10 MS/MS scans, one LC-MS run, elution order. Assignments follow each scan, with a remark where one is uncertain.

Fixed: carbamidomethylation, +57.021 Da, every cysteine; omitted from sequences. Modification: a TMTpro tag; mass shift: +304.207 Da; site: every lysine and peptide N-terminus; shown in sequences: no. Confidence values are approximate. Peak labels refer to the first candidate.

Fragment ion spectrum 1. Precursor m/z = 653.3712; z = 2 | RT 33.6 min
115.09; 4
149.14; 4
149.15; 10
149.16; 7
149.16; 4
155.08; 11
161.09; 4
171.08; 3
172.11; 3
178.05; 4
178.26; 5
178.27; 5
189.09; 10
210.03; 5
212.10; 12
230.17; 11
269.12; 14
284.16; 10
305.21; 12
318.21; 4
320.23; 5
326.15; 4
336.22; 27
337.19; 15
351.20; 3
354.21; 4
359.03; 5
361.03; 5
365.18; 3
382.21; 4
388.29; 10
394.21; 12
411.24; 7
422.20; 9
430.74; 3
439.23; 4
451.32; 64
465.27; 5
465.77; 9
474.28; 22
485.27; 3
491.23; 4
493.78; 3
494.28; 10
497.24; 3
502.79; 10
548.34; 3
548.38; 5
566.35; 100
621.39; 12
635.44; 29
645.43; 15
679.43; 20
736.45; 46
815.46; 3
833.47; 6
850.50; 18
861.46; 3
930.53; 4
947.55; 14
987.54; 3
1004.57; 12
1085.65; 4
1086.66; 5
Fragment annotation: -
Leading candidate: no peptide assigned

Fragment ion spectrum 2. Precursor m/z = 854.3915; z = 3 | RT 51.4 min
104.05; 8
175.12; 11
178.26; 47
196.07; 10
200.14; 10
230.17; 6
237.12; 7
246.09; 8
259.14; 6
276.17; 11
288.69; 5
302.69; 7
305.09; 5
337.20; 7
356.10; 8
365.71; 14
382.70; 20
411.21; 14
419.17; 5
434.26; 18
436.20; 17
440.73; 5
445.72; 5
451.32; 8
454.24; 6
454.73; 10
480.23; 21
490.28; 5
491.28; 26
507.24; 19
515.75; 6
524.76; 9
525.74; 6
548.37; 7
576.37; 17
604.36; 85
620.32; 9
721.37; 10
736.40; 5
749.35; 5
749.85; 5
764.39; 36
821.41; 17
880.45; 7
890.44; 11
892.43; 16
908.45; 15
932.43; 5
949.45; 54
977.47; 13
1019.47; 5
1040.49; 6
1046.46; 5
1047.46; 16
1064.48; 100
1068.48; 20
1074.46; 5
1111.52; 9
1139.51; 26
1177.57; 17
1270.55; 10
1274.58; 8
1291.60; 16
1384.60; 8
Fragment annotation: -
Leading candidate: no peptide assigned

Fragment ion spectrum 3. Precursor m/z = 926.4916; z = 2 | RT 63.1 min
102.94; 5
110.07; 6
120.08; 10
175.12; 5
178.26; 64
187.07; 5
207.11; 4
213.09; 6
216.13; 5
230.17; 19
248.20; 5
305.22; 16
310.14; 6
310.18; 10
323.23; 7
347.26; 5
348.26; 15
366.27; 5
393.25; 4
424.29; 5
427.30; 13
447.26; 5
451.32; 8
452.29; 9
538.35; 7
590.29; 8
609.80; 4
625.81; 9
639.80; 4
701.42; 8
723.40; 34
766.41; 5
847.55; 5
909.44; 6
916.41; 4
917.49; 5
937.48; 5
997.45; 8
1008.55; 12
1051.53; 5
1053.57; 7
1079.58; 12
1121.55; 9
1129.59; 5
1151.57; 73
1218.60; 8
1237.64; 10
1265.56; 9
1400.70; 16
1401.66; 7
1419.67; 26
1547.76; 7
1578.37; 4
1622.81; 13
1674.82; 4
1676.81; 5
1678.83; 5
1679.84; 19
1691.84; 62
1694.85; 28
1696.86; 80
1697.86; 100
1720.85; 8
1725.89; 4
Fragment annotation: -
Leading candidate: no confident match

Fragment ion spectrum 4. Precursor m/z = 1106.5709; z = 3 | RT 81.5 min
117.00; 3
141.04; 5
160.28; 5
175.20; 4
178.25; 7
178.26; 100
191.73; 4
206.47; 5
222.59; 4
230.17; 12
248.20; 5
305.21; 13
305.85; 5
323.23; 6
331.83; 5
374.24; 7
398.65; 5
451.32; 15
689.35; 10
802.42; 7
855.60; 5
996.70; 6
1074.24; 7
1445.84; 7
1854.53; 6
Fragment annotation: -
Leading candidate: unassigned

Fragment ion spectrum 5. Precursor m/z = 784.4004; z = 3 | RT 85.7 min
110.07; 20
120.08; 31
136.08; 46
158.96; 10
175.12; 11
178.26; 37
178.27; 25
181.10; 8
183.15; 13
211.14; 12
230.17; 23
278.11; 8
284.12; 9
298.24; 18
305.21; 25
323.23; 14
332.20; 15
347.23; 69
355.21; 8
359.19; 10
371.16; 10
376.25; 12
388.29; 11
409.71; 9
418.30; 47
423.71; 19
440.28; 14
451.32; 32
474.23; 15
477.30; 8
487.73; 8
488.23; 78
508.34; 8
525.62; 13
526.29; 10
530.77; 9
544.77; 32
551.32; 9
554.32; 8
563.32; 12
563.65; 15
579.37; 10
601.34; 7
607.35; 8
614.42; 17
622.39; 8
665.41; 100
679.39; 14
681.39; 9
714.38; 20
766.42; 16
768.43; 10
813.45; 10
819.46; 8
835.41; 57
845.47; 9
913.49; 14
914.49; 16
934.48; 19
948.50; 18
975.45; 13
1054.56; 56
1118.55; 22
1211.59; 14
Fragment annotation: -
Leading candidate: unidentified

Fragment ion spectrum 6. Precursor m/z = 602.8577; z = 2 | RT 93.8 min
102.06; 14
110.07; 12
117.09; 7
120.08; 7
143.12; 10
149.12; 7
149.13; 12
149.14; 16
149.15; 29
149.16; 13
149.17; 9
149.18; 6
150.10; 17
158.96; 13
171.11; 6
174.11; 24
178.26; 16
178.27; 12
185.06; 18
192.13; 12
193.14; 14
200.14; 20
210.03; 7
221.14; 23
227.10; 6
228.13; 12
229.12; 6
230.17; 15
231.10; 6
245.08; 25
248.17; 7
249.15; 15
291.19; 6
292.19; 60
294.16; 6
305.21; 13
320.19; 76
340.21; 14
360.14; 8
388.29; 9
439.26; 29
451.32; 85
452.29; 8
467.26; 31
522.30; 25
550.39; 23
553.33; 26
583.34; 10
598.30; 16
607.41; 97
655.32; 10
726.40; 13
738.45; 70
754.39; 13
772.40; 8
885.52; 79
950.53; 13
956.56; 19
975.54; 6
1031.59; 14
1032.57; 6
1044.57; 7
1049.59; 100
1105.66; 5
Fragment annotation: -
Leading candidate: none found

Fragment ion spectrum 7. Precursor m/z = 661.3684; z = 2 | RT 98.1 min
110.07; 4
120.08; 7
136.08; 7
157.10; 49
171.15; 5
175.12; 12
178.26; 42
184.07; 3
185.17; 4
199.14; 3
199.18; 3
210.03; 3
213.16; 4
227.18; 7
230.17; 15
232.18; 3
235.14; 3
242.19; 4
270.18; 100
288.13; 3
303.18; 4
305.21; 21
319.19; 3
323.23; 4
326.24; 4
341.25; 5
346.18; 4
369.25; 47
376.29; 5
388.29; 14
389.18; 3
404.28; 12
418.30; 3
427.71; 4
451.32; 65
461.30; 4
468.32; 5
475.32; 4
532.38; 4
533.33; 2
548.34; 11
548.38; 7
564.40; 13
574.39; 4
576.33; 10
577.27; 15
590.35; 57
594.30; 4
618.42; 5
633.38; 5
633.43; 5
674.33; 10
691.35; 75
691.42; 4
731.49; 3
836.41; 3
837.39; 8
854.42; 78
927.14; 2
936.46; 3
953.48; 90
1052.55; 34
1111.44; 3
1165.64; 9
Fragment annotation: -
Leading candidate: no confident match

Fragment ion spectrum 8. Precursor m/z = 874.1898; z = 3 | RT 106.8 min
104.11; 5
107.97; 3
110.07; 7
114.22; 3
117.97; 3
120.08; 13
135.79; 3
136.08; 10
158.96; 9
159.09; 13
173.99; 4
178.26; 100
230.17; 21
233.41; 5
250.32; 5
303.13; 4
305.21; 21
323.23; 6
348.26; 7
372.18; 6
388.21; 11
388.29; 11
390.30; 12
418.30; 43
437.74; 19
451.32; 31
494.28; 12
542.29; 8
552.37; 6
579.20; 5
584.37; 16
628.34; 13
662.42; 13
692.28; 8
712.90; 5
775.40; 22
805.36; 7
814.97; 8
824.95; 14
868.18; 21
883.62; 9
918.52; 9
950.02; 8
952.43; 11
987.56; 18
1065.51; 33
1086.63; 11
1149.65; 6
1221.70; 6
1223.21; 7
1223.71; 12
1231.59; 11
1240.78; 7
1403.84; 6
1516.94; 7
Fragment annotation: -
Leading candidate: unassigned

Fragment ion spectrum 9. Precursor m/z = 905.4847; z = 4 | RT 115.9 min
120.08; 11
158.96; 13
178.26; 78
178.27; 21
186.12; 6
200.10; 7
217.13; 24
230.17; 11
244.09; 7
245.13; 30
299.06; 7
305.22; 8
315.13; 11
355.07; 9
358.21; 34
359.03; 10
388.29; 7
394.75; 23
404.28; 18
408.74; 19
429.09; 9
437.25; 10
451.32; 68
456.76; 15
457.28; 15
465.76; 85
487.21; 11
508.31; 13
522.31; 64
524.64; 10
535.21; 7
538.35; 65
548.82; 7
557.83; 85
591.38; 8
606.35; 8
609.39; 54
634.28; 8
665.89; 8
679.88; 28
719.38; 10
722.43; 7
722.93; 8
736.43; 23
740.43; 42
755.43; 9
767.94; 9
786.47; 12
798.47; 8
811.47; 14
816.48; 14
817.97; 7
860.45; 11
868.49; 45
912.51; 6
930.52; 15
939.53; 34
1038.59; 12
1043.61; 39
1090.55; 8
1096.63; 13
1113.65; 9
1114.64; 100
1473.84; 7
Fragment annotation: -
Leading candidate: unassigned

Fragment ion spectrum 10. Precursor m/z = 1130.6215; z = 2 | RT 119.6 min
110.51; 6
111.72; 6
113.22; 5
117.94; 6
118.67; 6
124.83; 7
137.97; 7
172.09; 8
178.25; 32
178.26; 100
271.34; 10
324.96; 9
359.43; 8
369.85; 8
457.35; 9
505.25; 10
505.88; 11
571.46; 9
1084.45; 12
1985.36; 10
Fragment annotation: -
Leading candidate: unidentified

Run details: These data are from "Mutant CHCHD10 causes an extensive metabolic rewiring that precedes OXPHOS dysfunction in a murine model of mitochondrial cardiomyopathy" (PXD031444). Organism(s): Mus musculus. Sample details: material: heart. Enzyme: trypsin. Mass spectrometer Orbitrap Fusion Lumos, fragmentation HCD.